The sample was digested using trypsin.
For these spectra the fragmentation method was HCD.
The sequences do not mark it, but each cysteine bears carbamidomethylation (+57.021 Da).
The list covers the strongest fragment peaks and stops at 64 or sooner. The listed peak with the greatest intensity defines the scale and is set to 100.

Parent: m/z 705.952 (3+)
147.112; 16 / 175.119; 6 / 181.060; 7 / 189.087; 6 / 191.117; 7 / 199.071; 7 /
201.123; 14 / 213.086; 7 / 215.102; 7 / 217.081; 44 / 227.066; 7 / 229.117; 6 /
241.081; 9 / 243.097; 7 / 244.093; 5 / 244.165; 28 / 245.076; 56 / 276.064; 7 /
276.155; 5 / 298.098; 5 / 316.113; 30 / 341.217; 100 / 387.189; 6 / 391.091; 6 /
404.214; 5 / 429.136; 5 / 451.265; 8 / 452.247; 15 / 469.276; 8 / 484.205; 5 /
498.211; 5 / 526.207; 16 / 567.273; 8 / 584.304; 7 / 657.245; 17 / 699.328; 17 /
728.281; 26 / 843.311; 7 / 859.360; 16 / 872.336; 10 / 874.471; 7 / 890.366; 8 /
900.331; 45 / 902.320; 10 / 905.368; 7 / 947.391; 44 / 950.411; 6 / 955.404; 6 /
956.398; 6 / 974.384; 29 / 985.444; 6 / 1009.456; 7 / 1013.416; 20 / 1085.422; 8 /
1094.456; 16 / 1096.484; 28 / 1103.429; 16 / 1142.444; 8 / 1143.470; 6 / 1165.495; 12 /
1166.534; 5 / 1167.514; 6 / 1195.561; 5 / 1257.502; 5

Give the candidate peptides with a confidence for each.
#1 DLCHMAN[Deamidated]GIEDCDDQPPK [99%]

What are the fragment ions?
* 147.112 = y1
* 201.123 = a2
* 217.081 = int(ED-CO)
* 227.066 = int(ED-H2O)
* 229.117 = b2
* 244.093 = int(DQ)
* 244.165 = y2
* 245.076 = int(ED)
* 276.064 = int(DC)
* 298.098 = int(CH)
* 341.217 = y3
* 391.091 = int(DCD)
* 429.136 = int(CHM)
* 451.265 = y4-H2O
* 452.247 = y4-NH3
* 469.276 = y4
* 498.211 = b9-H2O^2
* 526.207 = b4
* 567.273 = y5-NH3
* 584.304 = y5
* 657.245 = b5
* 699.328 = y6
* 728.281 = b6
* 843.311 = b7
* 859.360 = y7
* 872.336 = a8
* 900.331 = b8
* 974.384 = y8
* 1013.416 = b9
* 1085.422 = y9-H2O
* 1103.429 = y9

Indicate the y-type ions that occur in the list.
y1, y2, y3, y4, y5, y6, y7, y8 and y9.

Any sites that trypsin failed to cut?
No missed cleavages.

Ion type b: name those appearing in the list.
b2, b4, b5, b6, b7, b8 and b9.

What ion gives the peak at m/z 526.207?
You are looking at b4 at m/z 526.207, which corresponds to the first 4 residues (DLCH), charge 1+.